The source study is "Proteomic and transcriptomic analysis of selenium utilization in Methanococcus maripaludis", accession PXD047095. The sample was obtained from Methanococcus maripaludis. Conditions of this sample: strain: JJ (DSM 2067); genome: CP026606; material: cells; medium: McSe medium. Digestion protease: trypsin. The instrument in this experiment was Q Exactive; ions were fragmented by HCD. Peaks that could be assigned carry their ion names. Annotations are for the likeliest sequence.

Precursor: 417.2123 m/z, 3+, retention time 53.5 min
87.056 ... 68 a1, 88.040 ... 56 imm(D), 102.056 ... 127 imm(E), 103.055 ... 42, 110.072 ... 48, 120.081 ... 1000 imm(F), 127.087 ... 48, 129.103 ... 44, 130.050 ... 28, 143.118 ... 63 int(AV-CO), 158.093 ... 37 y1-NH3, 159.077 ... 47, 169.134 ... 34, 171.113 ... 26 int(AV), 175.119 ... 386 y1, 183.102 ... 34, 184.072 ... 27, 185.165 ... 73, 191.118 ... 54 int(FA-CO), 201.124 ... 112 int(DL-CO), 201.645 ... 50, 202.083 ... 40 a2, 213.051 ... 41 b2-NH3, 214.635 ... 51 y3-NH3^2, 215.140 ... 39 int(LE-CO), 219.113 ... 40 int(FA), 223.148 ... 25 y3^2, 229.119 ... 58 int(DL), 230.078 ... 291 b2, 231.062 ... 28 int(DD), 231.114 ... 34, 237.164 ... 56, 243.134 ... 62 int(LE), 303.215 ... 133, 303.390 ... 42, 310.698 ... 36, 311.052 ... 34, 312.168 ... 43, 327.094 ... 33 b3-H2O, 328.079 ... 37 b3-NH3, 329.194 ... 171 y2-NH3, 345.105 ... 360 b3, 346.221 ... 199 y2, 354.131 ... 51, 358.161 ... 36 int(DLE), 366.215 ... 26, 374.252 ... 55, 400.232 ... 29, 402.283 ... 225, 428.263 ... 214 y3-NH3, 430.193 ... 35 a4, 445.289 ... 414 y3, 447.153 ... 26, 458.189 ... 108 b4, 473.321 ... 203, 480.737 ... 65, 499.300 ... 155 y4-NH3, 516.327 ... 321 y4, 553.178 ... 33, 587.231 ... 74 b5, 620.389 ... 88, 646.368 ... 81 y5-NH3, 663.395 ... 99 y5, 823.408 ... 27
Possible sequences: {"NDDLEFAVK(carb)R": "90%"}
Modifications: carbamylation on K9
Formula: C53H84N16O19
Theoretical neutral mass: 1248.6099 Da
Neutral mass: 1248.615 Da
Stretches of unproven order: N1-D2